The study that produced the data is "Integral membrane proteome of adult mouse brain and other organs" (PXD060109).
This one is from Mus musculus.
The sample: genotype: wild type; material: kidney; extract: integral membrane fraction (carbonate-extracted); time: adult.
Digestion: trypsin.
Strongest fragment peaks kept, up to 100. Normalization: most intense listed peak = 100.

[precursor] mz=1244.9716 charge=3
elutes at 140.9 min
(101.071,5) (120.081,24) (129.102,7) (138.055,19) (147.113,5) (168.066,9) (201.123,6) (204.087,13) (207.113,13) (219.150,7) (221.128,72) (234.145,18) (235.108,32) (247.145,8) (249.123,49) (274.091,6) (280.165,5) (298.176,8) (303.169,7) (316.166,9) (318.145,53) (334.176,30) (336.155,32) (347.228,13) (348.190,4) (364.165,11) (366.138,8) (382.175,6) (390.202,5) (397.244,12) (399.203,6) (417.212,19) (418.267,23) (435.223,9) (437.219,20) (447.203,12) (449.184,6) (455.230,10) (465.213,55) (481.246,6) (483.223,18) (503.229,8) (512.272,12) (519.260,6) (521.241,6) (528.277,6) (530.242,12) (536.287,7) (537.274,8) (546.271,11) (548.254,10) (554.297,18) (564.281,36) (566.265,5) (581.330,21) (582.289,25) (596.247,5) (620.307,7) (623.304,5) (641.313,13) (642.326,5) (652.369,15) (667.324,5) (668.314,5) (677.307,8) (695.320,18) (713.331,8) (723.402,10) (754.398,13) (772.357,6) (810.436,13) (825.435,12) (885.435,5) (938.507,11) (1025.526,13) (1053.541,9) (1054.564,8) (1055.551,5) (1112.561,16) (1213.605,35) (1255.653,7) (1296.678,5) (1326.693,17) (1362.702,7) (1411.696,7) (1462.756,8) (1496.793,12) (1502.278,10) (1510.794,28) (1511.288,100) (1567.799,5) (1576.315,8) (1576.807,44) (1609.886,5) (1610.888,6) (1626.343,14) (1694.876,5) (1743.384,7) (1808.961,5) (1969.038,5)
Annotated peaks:
a(2): 221.128
b(4)-H2O: 465.213
b(3)-H2O: 318.145
b(2): 249.123
b(30)²⁺: 1576.807
b(5)-H2O: 564.281
y(12): 1213.605
FS internal: 235.108
b(3): 336.155
SFV internal: 334.176
y(29)²⁺: 1510.794
b(5): 582.289
imm F: 120.081
y(4): 418.267
y(5): 581.330
a(5): 554.297
b(6)-H2O: 695.320
b(4): 483.223
y(2): 234.145
y(13): 1326.693
y(11): 1112.561
y(6): 652.369
y(8): 810.436
y(10): 1025.526
FS-CO internal: 207.113
PSLVDE internal: 641.313
y(3): 347.228
PSLVD internal: 512.272
y(15): 1496.793
PSLV internal: 397.244
FSF-H2O internal: 364.165
y(29)-NH3²⁺: 1502.278
a(4): 455.230
y(7): 723.402
SFV-H2O internal: 316.166
YAIS internal: 435.223
b(6): 713.331
PSL internal: 298.176
y(30)²⁺: 1576.315
FV internal: 247.145
FV-CO internal: 219.150
y(1)-H2O: 129.102
FSFV internal: 481.246
y(16) M+1: 1610.888
y(4)-NH3²⁺: 201.123
FSF internal: 382.175
PSL-H2O internal: 280.165
b(30)-H2O²⁺: 1567.799
y(1): 147.113
y(16): 1609.886
imm Q: 101.071
YAI internal: 348.190
Possible identities:
1. TFSFVMPSLVDEIALDKDDLGLITSSQSAAYAISK: almost certain
Modifications: none; Formula: C167H266N38O56S; Monoisotopic mass: 3731.8856 Da; Precursor mass error: +2.0 ppm; Bonds covered: 19 of 34; Precursor neutral mass: 3731.893 Da; Order taken from the database: T1-F2, P7-D19, G21-L22, S26-Q27